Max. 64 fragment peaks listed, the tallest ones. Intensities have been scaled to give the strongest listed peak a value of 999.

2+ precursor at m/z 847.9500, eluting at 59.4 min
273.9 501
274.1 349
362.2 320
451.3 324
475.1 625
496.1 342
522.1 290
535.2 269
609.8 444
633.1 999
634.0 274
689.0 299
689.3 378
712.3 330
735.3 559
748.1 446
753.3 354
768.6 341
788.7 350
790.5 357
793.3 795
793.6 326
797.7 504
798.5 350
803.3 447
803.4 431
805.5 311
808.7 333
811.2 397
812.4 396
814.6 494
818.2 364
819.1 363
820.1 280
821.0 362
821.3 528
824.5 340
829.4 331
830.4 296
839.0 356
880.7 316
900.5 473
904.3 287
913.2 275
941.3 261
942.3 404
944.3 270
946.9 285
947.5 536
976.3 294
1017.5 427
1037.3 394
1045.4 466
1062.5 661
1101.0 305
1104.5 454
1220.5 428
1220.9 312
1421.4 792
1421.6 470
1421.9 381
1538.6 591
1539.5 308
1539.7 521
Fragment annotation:
- 633.1: y5
- 1062.5: b7
- 475.1: b2
- 735.3: b4
- 947.5: b6
- 273.9: y2
- 1421.6: b10
- 748.1: y6
- 1220.5: y10
- 839.0: p-H2O++
- 362.2: b1
- 634.0: y5 isotope
Top hit: [TMTpro]-GLPYLVN[Deamidated]EDDVR
Probability: 99%
Next best: none close
Backbone bonds with an ion: 6 of 11
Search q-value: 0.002
Source protein: RNA-binding protein 12B (RBM12B, Q8IXT5)
Location: 161-172
Order not shown by the fragments: P3-Y4, L5-V6, E8-D10, V11-R12

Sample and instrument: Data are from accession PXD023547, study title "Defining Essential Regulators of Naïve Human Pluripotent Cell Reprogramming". Sample: Homo sapiens. Conditions of this sample: material: pluripotent stem cell chromatin; extract: anti-PCGF3+5 chromatin immunoprecipitation (RIME). The digestion used trypsin. Spectra were recorded on Orbitrap Fusion Lumos using CID fragmentation. Fragments were measured at unit resolution, so match them within 0.5 m/z.